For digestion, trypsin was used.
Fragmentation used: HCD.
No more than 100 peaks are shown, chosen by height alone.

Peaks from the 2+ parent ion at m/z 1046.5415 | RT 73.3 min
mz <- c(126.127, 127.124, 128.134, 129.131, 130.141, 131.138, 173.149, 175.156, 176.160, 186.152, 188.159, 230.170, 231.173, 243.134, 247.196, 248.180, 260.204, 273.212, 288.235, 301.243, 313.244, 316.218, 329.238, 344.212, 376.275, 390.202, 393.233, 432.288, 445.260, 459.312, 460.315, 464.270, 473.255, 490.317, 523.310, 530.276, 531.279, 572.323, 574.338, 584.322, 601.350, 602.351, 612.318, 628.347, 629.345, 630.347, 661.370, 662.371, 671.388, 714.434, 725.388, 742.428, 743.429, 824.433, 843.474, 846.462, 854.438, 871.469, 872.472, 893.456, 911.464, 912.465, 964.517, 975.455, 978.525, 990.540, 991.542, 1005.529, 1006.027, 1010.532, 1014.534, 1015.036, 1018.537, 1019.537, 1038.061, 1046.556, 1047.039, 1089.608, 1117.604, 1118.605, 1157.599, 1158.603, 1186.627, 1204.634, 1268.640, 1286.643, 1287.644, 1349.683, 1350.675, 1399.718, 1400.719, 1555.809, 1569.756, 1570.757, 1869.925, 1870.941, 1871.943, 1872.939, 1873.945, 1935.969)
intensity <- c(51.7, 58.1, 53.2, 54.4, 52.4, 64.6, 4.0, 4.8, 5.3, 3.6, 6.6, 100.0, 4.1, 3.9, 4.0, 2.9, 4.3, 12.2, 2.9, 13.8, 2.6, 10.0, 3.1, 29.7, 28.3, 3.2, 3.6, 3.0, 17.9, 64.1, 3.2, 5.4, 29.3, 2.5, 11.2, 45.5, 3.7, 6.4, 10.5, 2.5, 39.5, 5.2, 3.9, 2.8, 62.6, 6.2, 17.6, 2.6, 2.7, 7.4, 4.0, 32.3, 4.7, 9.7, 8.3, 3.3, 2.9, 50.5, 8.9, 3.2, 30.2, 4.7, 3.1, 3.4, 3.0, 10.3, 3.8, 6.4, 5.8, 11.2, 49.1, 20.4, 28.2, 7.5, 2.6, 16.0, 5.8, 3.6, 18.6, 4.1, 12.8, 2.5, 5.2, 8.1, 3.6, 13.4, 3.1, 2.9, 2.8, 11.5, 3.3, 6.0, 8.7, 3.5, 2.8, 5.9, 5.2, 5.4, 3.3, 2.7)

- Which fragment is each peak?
  376.275 -> y1 +K(tmt), 523.310 -> y2 +M(ox), 975.455 -> y6, 344.212 -> b1 +(tmt)-N, 473.255 -> b2 +E, 530.276 -> b3 +G, 629.345 -> b4 +V, 742.428 -> b5 +I, 871.469 -> b6 +E, 1018.537 -> b7 +F, 1117.604 -> b8 +V, 1204.634 -> b9 +S, 1569.756 -> b12 +YSD, 459.312 -> y2-CH4SO, 574.338 -> y3-CH4SO, 661.370 -> y4-CH4SO, 824.433 -> y5-CH4SO, 911.464 -> y6-CH4SO, 1010.532 -> y7-CH4SO, 1157.599 -> y8-CH4SO, 1286.643 -> y9-CH4SO, 1399.718 -> y10-CH4SO, 1555.809 -> y12-CH4SO, 612.318 -> b4-NH3, 854.438 -> b6-NH3, 1186.627 -> b9-H2O, 1349.683 -> b10-H2O, 316.218 -> a1, 445.260 -> a2, 601.350 -> a4, 714.434 -> a5, 843.474 -> a6, 990.540 -> a7, 1089.608 -> a8, 1014.534 -> parent-CH4SO++, 243.134 -> internal-IE, 390.202 -> internal-IEF, 230.170 -> cleaved tag, 126.127 -> tag reporter, 127.124 -> tag reporter, 128.134 -> tag reporter, 129.131 -> tag reporter, 130.141 -> tag reporter, 131.138 -> tag reporter, 231.173 -> cleaved tag isotope, 460.315 -> y2-CH4SO isotope, 531.279 -> b3 isotope, 602.351 -> a4 isotope, 630.347 -> b4 isotope, 662.371 -> y4-CH4SO isotope, 743.429 -> b5 isotope, 872.472 -> b6 isotope, 912.465 -> y6-CH4SO isotope, 991.542 -> a7 isotope, 1015.036 -> parent-CH4SO++ isotope, 1019.537 -> b7 isotope, 1118.605 -> b8 isotope, 1158.603 -> y8-CH4SO isotope, 1287.644 -> y9-CH4SO isotope, 1350.675 -> b10-H2O isotope, 1400.719 -> y10-CH4SO isotope, 1570.757 -> b12 isotope

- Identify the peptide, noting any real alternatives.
  (tmt)-NEGVIEFVSYSDM(ox)K(tmt) (confidence 0.99)

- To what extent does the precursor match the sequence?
  m/z (calc) = 1046.5373; error = +4.0 ppm.

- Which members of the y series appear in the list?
  y1, y2 and y6.